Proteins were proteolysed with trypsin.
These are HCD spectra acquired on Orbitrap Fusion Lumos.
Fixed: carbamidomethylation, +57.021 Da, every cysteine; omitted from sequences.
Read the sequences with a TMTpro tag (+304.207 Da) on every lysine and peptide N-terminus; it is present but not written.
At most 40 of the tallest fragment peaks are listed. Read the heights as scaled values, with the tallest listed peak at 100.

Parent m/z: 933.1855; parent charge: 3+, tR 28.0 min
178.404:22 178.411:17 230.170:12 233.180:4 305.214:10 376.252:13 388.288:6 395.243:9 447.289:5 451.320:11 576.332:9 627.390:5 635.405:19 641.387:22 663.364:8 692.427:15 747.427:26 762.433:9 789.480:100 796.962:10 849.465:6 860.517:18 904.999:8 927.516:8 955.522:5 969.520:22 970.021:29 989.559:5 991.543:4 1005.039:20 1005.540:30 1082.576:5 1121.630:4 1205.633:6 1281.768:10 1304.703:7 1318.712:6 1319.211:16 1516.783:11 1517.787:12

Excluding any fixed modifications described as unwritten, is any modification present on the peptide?
No, none to report.

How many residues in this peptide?
Peptide length = 19 residues.

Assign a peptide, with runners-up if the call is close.
AAESVSKPDVSEEAPGPSK (almost certain)

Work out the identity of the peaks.
305.214 whole tag, 376.252 b1, 395.243 y5²⁺, 447.289 b2, 451.320 y1, 576.332 b3, 635.405 y3, 641.387 b7²⁺, 663.364 b4, 692.427 y4, 747.427 b9²⁺, 762.433 b5, 789.480 y5, 796.962 b10²⁺, 849.465 b6, 860.517 y6, 904.999 b12²⁺, 927.516 p-NH3³⁺, 969.520 b13²⁺, 970.021 b13²⁺ 13C, 989.559 y7, 1005.039 b14²⁺, 1005.540 b14²⁺ 13C, 1205.633 y9, 1281.768 b7, 1304.703 y10, 1516.783 y12, 1517.787 y12 13C

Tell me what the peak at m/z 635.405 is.
m/z 635.405: y3, the last 3 residues (PSK), charge 1+.

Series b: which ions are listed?
b1, b2, b3, b4, b5, b6, b7, b9, b10, b12, b13 and b14.

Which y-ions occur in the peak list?
y1, y3, y4, y5, y6, y7, y9, y10 and y12.

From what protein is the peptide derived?
Replication termination factor 2 (RTF2, Q9BY42), residues 204 to 222.